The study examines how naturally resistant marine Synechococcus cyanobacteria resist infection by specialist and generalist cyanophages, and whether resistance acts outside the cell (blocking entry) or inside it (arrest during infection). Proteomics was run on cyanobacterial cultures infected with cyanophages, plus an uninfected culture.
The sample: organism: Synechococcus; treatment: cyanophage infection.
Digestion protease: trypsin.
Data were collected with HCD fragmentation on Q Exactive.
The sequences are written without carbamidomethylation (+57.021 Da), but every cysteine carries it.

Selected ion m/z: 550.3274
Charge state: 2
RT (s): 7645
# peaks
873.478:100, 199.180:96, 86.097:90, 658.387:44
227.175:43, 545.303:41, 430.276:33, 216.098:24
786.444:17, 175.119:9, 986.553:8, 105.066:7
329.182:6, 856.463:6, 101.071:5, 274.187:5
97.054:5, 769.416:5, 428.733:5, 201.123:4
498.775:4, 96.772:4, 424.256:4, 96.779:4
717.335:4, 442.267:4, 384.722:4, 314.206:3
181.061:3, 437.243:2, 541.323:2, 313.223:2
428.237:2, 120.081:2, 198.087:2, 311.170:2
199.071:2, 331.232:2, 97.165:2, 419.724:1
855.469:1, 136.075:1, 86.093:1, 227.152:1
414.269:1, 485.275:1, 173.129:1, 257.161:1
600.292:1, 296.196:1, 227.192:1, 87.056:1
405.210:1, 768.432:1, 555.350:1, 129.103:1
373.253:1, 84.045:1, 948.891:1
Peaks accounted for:
* 873.48 = y8
* 199.18 = a2
* 86.10 = imm. L/I
* 658.39 = y6
* 227.18 = b2
* 545.30 = y5
* 430.28 = y4
* 216.10 = int SQ
* 786.44 = y7
* 175.12 = y1
* 986.55 = y9
* 329.18 = int LSQ
* 101.07 = imm. Q
* 274.19 = y2
* 769.42 = y7-NH3
* 428.73 = y8-NH3²⁺
* 201.12 = int LS
* 424.26 = b4-H2O
* 442.27 = b4
* 384.72 = y7-H2O²⁺
* 314.21 = b3
* 437.24 = y8²⁺
* 541.32 = parent-H2O²⁺
* 428.24 = y8-H2O²⁺
* 198.09 = int SQ-H2O
* 311.17 = int LSQ-H2O
* 855.47 = y8-H2O
* 414.27 = a4
* 485.28 = y9-NH3²⁺
* 173.13 = int LS-CO
* 257.16 = y2-NH3
* 296.20 = b3-H2O
* 768.43 = y7-H2O
* 555.35 = b5
* 373.25 = y3
* 84.05 = imm. Q-NH3
Sequence: LLSQIDGVVR (0.99)
Chemical formula: C48H86N14O15
Bond coverage: 9 of 9
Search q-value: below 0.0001
Measured neutral mass: 1098.640 Da